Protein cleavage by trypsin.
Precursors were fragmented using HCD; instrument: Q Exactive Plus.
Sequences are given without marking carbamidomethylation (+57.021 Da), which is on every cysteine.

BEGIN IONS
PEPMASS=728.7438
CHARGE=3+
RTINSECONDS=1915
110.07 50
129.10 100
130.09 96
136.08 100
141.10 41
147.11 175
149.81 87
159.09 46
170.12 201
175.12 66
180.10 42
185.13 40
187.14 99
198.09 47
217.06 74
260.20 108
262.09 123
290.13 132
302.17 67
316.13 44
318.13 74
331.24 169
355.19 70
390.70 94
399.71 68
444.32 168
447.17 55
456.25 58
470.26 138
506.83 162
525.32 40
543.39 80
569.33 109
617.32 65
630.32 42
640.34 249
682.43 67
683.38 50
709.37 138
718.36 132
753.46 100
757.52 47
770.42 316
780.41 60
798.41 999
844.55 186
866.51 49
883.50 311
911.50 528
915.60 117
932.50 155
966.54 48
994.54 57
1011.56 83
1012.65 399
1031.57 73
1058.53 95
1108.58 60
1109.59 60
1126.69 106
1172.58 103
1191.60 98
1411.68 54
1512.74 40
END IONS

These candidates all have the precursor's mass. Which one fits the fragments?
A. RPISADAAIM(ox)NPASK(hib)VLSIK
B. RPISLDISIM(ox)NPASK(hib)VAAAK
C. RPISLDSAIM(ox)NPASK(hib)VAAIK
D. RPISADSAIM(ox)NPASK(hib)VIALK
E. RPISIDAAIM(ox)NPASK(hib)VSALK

D
Matches among the b and y ions: 5 for A, 1 for B, 3 for C, 19 for D and 3 for E.

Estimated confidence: 90%
Marked peaks: y1 at 147.11, y2 at 260.20, y3 at 331.24, y4 at 444.32, y5 at 543.39, y6 at 757.52, y7 at 844.55, y8 at 915.60, y9 at 1012.65, y9(2+) at 506.83, y10 at 1126.69, b5 at 525.32, b6 at 640.34, b8 at 798.41, b8(2+) at 399.71, b9 at 911.50, b9(2+) at 456.25, b10 at 1058.53, b11 at 1172.58, y1-18 at 129.10, y1-17 at 130.09, b3-18(2+) at 175.12, b7-18 at 709.37, b7-18(2+) at 355.19, b8-18 at 780.41, b8-18(2+) at 390.70, b10-64 at 994.54, b11-64 at 1108.58, a8 at 770.42, a9 at 883.50, internal AI at 185.13, internal M(ox)N at 262.09, internal SK(hib) at 302.17, internal PASK(hib)V at 569.33, b11-64 iso1 at 1109.59